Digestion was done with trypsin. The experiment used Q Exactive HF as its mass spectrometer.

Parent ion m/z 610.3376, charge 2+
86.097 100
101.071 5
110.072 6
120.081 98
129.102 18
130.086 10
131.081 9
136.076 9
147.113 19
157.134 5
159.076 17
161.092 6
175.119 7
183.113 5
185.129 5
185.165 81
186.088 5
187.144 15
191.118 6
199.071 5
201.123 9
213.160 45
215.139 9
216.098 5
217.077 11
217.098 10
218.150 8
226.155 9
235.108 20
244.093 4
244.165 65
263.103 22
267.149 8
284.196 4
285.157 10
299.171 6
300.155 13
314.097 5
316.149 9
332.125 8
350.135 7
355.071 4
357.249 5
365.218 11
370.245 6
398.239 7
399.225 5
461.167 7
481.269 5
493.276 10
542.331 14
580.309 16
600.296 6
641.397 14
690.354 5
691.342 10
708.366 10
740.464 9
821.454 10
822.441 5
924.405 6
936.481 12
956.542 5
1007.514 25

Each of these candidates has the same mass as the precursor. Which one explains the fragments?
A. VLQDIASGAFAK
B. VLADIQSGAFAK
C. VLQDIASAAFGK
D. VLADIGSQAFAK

Option B: VLADIQSGAFAK. For the b and y ions, the match counts are 7 for A, 12 for B, 5 for C and 10 for D.

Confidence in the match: secure
Assigned peaks: 86.10: immonium L/I; 101.07: immonium Q; 120.08: immonium F; 129.10: y(1)-H2O; 130.09: y(1)-NH3; 147.11: y(1); 157.13: LA-CO internal; 185.13: LA internal; 185.17: a(2); 201.12: y(2)-NH3; 213.16: b(2); 216.10: QS internal; 218.15: y(2); 284.20: b(3); 300.16: LAD internal; 365.22: y(3); 399.23: b(4); 493.28: y(5); 580.31: y(6); 690.35: y(7)-H2O; 691.34: y(7)-NH3; 708.37: y(7); 821.45: y(8); 936.48: y(9); 1007.51: y(10)
Probable co-eluting peptide: FDSEVVGGAIPK (2+, m/z 609.82): 244.17: y(2); 263.10: b(2); 350.14: b(3); 357.25: y(3); 542.33: y(6); 641.40: y(7); 740.46: y(8); 956.54: y(10)